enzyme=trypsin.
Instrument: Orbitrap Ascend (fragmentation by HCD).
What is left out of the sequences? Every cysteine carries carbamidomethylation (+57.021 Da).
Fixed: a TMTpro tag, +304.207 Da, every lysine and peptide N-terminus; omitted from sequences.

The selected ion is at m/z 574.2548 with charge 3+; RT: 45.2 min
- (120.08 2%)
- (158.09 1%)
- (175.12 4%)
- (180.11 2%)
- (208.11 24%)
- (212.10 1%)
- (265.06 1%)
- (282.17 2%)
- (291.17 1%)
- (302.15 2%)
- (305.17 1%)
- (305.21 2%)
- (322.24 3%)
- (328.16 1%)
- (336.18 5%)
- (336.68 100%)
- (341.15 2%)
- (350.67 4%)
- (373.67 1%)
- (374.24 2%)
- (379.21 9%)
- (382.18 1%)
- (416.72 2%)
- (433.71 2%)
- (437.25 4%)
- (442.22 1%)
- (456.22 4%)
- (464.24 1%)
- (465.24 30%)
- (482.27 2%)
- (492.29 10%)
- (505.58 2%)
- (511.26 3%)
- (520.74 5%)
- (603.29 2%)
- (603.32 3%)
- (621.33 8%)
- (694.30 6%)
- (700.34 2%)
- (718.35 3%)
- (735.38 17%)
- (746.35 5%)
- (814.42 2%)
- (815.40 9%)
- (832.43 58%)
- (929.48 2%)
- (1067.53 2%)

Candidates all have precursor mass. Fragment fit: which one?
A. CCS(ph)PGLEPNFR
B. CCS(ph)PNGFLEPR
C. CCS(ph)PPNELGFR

Pick C, CCS(ph)PPNELGFR.

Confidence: near certain, 99%
Assignments:
mz,ion
120.08,imm F
158.09,y1-17
175.12,y1
212.10,int PN
305.21,cleaved tag
341.15,int PNE
379.21,y3
416.72,y7^2
437.25,a1
465.24,b1
492.29,y4
603.32,y5-18
621.33,y5
694.30,b3-98
718.35,y6-17
735.38,y6
814.42,y7-18
815.40,y7-17
832.43,y7
929.48,y8